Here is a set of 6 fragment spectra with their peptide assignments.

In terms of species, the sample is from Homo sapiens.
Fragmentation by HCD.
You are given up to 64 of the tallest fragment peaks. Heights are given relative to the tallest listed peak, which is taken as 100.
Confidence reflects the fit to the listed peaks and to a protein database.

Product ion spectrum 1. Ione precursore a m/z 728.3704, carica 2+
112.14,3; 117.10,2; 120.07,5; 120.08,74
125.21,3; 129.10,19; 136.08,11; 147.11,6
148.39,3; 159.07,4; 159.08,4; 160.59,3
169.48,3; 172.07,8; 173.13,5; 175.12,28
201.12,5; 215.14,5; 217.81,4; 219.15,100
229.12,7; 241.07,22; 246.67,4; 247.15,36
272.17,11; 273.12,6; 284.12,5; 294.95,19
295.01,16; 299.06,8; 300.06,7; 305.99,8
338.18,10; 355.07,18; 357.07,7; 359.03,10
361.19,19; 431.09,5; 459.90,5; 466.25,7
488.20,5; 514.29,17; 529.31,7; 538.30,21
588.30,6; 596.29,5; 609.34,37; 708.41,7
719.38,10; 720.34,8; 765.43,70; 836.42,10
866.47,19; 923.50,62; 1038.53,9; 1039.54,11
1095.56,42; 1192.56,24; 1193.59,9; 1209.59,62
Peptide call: FVNGDGTGVASIYR
Certainty: confident, 99%
Fragment ions:
imm F: 120.08
imm Y: 136.08
int GT: 159.08
int NG: 172.07
int SI-CO: 173.13
y1: 175.12
int SI: 201.12
a2: 219.15
b2: 247.15
y2: 338.18
b3: 361.19
y4: 538.30
y12-H2O^2: 596.29
y5: 609.34
y6: 708.41
y7: 765.43
y8: 866.47
y9: 923.50
y10: 1038.53
y10+i: 1039.54
y11: 1095.56
y12-NH3: 1192.56
y12: 1209.59

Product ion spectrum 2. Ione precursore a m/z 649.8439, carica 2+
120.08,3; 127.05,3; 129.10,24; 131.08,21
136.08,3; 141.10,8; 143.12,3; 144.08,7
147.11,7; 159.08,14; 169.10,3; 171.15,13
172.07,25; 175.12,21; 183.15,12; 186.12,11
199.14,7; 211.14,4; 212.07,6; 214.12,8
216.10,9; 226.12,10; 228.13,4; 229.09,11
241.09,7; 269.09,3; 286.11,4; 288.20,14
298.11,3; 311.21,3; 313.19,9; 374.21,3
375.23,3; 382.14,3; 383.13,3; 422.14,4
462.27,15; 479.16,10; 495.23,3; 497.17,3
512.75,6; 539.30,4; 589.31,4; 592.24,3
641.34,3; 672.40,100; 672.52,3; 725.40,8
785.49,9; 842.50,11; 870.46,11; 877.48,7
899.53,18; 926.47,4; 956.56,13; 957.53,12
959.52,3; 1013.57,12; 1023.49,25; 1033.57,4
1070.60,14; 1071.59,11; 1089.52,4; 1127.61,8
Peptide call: NGGGGGGGLPISTVR
Certainty: confident, 99%
Fragment ions:
a2: 144.08
b2: 172.07
y1: 175.12
int LP-CO: 183.15
int LP: 211.14
b3-NH3: 212.07
int GGL: 228.13
b3: 229.09
b4-NH3: 269.09
b4: 286.11
y3: 375.23
b6-H2O: 382.14
b6-NH3: 383.13
y4: 462.27
b8-NH3: 497.17
prec-NH3^2: 641.34
y6: 672.40
y7: 785.49
y8: 842.50
y9: 899.53
y10: 956.56
y11: 1013.57
y12: 1070.60
y13: 1127.61

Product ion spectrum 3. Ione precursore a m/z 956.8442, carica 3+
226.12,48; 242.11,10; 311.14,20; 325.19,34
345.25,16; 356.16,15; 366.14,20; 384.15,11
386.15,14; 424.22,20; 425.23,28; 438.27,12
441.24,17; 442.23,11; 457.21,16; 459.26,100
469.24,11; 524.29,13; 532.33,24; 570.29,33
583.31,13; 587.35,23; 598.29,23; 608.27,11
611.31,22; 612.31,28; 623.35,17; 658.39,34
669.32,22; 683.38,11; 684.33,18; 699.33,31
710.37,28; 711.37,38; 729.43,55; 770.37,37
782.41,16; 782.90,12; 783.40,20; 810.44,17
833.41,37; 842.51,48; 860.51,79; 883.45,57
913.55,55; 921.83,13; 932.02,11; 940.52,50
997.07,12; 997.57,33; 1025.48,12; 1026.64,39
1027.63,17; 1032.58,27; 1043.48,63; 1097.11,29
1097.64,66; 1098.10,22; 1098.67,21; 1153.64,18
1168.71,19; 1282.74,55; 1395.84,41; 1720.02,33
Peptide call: (ac)-M(ox)SASQLEALC(cam)PQVINAALALAAKPQSK
Certainty: fairly confident, 90%
Fragment ions:
int PQ: 226.12
int PQV: 325.19
int C(cam)PQ: 386.15
int PQVI: 438.27
y4-H2O: 441.24
y4-NH3: 442.23
y4: 459.26
y5: 587.35
int PQVINA: 623.35
y6: 658.39
y7: 729.43
y8: 842.51
y17^2: 860.51
y9: 913.55
y18-NH3^2: 932.02
y18^2: 940.52
y19^2: 997.07
y10: 1026.64
y20^2: 1032.58
y21^2: 1097.11
y22^2: 1153.64
y12: 1168.71
y13: 1282.74
y14: 1395.84
y17: 1720.02

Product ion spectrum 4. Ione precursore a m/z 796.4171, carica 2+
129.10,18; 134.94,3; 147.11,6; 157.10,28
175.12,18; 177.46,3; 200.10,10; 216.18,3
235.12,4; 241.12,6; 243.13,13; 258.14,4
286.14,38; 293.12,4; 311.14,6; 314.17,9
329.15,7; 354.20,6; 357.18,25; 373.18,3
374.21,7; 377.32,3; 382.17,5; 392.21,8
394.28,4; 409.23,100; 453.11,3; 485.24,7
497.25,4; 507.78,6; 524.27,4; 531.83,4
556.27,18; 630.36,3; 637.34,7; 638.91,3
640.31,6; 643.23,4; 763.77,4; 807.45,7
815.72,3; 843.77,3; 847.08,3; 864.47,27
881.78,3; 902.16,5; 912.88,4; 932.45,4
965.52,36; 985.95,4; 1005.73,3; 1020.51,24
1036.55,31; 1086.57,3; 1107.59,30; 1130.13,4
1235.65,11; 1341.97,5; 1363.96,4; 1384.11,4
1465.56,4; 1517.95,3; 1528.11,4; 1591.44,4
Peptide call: (carb)-LEAQAATGGIIDPHR
Certainty: confident, 99%
Fragment ions:
a1: 129.10
b1: 157.10
y1: 175.12
int AQ: 200.10
int PH: 235.12
a2: 258.14
b2: 286.14
int EAQ-H2O: 311.14
int EAQ: 329.15
b3: 357.18
y3-NH3: 392.21
y3: 409.23
b4: 485.24
b5: 556.27
y5: 637.34
y7: 807.45
y8: 864.47
y9: 965.52
y10: 1036.55
y11: 1107.59
y12: 1235.65

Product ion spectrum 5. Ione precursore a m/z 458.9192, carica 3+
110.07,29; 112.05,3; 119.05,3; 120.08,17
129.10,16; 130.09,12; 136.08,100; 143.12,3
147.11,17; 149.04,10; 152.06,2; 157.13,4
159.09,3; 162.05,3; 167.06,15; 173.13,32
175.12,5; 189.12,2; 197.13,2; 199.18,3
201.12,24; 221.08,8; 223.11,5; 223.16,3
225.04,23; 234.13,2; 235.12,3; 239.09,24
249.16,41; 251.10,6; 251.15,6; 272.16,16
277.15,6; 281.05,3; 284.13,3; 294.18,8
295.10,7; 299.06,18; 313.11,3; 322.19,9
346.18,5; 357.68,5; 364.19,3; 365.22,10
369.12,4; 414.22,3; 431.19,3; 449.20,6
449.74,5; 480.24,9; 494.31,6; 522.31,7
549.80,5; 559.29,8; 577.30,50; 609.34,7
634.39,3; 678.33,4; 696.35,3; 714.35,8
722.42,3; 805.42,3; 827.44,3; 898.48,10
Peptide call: LYSLALHPN(deam)AFK
Certainty: confident, 99%
Fragment ions:
imm H: 110.07
imm F: 120.08
y1-H2O: 129.10
y1-NH3: 130.09
imm Y: 136.08
y1: 147.11
int SL-CO: 173.13
int SL: 201.12
int YS-CO: 223.11
int LH-CO: 223.16
int HP: 235.12
a2: 249.16
int YS: 251.10
int LH: 251.15
int SLA: 272.16
b2: 277.15
int PN(deam)A: 284.13
y2: 294.18
int ALH: 322.19
b3-H2O: 346.18
y6^2: 357.68
b3: 364.19
y3: 365.22
y7^2: 414.22
int PN(deam)AF: 431.19
y8^2: 449.74
y4: 480.24
y10^2: 549.80
y5: 577.30
y6: 714.35
y7: 827.44
y8: 898.48

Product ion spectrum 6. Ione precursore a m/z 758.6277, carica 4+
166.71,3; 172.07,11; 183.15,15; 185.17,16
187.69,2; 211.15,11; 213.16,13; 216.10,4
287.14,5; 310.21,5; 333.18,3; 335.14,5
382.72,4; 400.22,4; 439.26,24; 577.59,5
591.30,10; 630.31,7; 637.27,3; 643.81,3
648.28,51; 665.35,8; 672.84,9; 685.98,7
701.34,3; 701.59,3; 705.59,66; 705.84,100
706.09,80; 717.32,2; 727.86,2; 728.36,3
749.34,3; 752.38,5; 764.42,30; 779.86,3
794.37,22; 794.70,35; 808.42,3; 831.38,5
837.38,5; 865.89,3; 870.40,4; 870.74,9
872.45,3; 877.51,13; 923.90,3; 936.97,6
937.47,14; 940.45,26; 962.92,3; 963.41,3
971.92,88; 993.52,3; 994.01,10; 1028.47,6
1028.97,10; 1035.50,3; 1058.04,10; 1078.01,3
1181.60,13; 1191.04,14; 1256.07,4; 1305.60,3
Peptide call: LVPIVEPEVIPDGDHDLEHC(cam)QYVTEK
Certainty: fairly confident, 90%
Fragment ions:
a2: 185.17
b2: 213.16
b3: 310.21
int PIVE: 439.26
y14^3: 577.59
y16^3: 648.28
int PIVEPE: 665.35
y17^3: 685.98
y24^4: 705.59
y24^4+i: 705.84
y24^4+2i: 706.09
y12^2: 779.86
y20^3: 794.37
y20^3+i: 794.70
y21^3: 837.38
y14^2: 865.89
y22^3: 870.40
y22^3+i: 870.74
b8: 877.51
y24^3: 940.45
y16-H2O^2: 962.92
y16-NH3^2: 963.41
y16^2: 971.92
y17^2: 1028.47
y17^2+i: 1028.97
y18^2: 1078.01
y20^2: 1191.04